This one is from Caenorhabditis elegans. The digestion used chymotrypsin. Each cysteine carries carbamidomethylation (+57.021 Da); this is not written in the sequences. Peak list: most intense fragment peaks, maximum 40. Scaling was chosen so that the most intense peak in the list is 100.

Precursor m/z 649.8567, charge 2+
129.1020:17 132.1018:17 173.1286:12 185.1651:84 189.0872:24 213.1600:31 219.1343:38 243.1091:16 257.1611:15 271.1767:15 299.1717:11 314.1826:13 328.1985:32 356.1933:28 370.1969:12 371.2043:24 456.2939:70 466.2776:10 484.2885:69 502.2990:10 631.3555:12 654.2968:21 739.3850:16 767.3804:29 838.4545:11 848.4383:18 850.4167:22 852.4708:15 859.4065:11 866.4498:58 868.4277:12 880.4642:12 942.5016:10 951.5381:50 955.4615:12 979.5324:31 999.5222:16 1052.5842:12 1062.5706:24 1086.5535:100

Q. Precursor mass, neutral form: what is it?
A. (m/z − 1.00728) × 2 = 1297.699 Da.

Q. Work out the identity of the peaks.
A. 132.10 -> y1 +L, 219.13 -> y2 +S, 942.50 -> y8, 999.52 -> y9 +G, 1086.55 -> y10 +S, 213.16 -> b2 +VL, 866.45 -> b8, 979.53 -> b9 +I, 848.44 -> b8-H2O, 1062.57 -> b10-H2O, 185.17 -> a2, 838.45 -> a8, 951.54 -> a9, 189.09 -> internal TS

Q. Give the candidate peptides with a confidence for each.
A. VLSGHRDTITSL (0.99)

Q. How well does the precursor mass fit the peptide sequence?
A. The theoretical m/z is 649.8568, which gives an error of -0.1 ppm.